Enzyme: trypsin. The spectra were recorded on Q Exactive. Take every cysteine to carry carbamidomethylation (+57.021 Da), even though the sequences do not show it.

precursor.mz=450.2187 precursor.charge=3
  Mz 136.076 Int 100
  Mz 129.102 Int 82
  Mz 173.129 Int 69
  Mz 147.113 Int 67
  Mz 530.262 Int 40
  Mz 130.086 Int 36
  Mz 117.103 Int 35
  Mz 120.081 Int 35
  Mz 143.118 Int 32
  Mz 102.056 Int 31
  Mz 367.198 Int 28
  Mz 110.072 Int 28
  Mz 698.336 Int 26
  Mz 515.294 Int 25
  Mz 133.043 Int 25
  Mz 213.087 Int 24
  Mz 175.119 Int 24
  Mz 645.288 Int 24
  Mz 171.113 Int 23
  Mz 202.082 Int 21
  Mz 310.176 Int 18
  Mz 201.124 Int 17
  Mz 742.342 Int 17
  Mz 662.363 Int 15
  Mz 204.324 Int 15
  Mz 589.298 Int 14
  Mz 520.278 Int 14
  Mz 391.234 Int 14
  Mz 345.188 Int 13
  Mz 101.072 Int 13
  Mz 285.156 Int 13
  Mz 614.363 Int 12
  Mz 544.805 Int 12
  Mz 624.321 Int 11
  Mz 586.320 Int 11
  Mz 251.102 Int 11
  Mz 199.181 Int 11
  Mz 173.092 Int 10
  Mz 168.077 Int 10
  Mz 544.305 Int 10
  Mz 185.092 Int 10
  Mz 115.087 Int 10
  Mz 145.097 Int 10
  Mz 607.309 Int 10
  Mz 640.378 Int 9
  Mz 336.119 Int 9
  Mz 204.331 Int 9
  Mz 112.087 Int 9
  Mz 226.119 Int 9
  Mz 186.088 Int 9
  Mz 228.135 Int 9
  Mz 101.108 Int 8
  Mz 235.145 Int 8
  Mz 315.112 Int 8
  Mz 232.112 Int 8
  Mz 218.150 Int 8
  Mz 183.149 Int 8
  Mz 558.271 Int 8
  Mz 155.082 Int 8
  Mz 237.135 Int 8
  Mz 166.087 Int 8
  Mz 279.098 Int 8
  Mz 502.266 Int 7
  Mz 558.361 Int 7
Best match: KYVESPDYGYK
P(correct): 0.99
Other candidates: nothing close
Mods: none; Calculated mass: 1347.6347 Da; Cleavages seen: 8 of 10; Neutral mass: 1347.634 Da; Order not shown by the fragments: K1-V3
Explained peaks: y1 at 147.113 | y2 at 310.176 | y3 at 367.198 | y4 at 530.262 | y5 at 645.288 | y6 at 742.342 | b3 at 391.234 | b4 at 520.278 | b5 at 607.309 | y1-H2O at 129.102 | y1-NH3 at 130.086 | b4-H2O at 502.266 | b5-H2O at 589.298 | a1 at 101.108 | internal DYG at 336.119 | immonium E at 102.056 | immonium Y at 136.076